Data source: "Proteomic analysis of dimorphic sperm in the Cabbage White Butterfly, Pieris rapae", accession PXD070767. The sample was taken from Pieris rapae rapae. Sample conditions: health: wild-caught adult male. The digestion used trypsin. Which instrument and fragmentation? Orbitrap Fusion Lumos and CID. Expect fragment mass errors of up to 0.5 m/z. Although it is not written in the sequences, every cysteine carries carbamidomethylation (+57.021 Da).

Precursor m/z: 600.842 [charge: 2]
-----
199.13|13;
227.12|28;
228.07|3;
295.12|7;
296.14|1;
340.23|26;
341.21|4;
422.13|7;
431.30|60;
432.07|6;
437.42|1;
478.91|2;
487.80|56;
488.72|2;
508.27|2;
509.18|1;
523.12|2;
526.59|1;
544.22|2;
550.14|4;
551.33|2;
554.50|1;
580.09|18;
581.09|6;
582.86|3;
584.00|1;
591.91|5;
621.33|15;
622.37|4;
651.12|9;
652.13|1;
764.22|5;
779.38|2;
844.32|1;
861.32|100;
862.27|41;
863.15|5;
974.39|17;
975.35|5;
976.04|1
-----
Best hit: ILLPIAGTSCR
Match confidence: 99%
PTMs: only the fixed ones
Formula: C52H93N15O15S
Calculated mass: 1199.6696 Da
Cleavages seen: 7 of 10
Precursor neutral mass: 1199.669 Da
Assignments: 199.13 is a2 | 227.12 is b2 | 340.23 is b3 | 422.13 is y3 | 431.30 is y8^2 | 487.80 is y9^2 | 523.12 is y4 | 550.14 is b5 | 580.09 is y5 | 581.09 is y5 M+1 | 591.91 is p-H2O^2 | 621.33 is b6 | 622.37 is b6 M+1 | 651.12 is y6 | 652.13 is y6 M+1 | 764.22 is y7 | 779.38 is b8 | 861.32 is y8 | 862.27 is y8 M+1 | 974.39 is y9 | 975.35 is y9 M+1